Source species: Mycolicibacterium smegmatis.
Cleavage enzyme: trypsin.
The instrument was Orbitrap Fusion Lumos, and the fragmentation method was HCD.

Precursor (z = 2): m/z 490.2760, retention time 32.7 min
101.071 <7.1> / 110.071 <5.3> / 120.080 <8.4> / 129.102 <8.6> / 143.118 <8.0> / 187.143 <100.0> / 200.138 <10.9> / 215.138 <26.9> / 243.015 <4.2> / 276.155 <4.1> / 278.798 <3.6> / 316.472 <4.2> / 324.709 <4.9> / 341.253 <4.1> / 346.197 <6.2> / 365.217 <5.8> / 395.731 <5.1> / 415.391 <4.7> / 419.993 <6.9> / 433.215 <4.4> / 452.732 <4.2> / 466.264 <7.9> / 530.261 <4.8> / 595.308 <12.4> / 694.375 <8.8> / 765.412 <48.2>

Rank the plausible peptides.
1) TLAVETFAK, probability 99%

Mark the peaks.
a2 (187.143), y7 (765.412), b2 (215.138), y5 (595.308), y2-H2O (200.138), y6 (694.375), y1-H2O (129.102), imm F (120.080), y4 (466.264), y3 (365.217)

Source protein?
AAA_3 ATPase associated with various cellular activities (MSMEI_3066, I7FDE1), residues 94 to 102; the same sequence is also encoded elsewhere (other genes: 1).